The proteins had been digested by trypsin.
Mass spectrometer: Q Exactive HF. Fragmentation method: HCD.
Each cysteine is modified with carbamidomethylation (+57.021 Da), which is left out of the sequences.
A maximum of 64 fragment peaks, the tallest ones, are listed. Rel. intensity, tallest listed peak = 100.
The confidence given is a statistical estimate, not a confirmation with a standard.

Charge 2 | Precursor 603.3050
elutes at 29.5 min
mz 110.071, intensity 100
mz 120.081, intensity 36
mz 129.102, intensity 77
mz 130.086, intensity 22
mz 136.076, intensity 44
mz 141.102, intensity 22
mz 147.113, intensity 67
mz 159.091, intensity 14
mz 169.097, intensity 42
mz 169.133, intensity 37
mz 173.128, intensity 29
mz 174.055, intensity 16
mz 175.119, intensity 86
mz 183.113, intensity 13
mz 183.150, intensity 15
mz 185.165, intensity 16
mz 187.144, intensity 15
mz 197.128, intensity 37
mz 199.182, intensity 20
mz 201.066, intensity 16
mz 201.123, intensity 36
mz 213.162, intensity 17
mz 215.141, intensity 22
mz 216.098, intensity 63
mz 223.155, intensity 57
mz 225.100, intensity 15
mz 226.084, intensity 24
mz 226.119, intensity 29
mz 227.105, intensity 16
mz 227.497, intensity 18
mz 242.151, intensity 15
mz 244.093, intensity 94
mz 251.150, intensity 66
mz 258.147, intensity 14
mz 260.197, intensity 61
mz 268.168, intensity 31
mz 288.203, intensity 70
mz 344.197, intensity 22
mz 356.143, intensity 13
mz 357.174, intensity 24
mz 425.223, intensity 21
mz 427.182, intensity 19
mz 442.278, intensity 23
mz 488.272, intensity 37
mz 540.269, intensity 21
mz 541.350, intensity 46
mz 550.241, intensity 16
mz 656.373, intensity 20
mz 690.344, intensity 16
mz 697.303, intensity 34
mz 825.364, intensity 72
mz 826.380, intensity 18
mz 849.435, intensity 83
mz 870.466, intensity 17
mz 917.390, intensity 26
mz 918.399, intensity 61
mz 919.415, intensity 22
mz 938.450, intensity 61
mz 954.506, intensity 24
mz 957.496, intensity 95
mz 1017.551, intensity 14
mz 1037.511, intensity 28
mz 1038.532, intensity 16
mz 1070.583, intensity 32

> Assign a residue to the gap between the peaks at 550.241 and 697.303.
Measured gap 147.062 versus residue mass 147.068: a match to phenylalanine (F).

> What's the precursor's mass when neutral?
The calculation (m/z − 1.00728) × 2 returns 1204.595 Da.

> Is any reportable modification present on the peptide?
No modifications to list.

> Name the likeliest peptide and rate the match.
APVIQFTNCR
How sure: 0.99

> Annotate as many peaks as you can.
175.119 y1, 550.241 y4, 697.303 y5, 825.364 y6, 938.450 y7, 1037.511 y8, 169.097 b2, 268.168 b3, 656.373 b6, 141.102 a2, 120.081 F immonium